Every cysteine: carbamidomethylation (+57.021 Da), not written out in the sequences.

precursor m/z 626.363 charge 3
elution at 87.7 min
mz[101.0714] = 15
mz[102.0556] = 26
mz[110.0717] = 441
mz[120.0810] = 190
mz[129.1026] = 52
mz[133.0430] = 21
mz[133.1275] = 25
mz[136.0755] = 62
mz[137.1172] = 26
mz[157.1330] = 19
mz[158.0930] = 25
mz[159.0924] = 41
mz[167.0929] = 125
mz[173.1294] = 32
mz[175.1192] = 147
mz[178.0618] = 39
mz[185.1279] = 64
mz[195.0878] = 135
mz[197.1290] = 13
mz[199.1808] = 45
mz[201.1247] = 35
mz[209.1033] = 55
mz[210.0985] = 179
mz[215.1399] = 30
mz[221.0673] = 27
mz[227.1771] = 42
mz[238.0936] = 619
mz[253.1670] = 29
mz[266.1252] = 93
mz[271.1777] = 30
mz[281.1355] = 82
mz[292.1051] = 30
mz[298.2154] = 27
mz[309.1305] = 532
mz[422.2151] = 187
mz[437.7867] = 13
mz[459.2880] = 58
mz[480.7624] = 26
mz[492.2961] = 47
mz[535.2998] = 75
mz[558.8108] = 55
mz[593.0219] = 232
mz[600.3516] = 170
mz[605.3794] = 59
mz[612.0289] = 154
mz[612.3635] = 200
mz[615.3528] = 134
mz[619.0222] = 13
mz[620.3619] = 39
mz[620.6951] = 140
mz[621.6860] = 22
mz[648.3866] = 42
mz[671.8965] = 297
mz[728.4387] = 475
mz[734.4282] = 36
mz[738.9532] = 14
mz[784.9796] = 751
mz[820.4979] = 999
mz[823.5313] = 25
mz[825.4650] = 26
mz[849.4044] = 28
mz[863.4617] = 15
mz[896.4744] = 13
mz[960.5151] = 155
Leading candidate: [Carbamyl]-GHALLILRPEELGFLR
Probability: 99%
Could also be: -
PTMs: carbamylation on the N-terminus | Molecular formula: C86H141N25O22 | Monoisotopic mass: 1876.0683 Da | Protein's organism: Homo sapiens | Observed mass: 1876.067 Da | Order not fixed by the main ion series: G13-L15
Explained peaks: 820.4979: y14(2+), 784.9796: y13(2+), 238.0936: b2, 309.1305: b3, 728.4387: y12(2+), 110.0717: H immonium, 671.8965: y11(2+), 593.0219: y15(3+), 120.0810: F immonium, 422.2151: b4, 210.0985: a2, 960.5151: y8, 175.1192: y1, 620.6951: parent-NH3(3+), 615.3528: y10(2+), 281.1355: a3, 535.2998: b5, 185.1279: int AL, 605.3794: y5, 459.2880: b8(2+), 558.8108: y9(2+), 209.1033: int HA, 492.2961: y4, 199.1808: int LL-CO, 648.3866: b6, 227.1771: int LL, 620.3619: parent-H2O(3+), 271.1777: y2-NH3, 298.2154: int ALL, 102.0556: E immonium, 480.7624: y8(2+), 158.0930: y1-NH3, 157.1330: int AL-CO, 863.4617: y7

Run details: The sample is from Homo sapiens. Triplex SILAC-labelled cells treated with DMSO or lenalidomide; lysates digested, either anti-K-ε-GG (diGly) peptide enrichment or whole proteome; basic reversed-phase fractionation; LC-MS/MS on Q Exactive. Recorded for this sample: extract: whole proteome; method: triplex SILAC (light/medium/heavy), basic reversed-phase fractionation, Q Exactive; silac mix: light DMSO, medium lenalidomide 1 uM, heavy lenalidomide 10 uM; fraction: 05. Protease used: trypsin. Frag. method: HCD.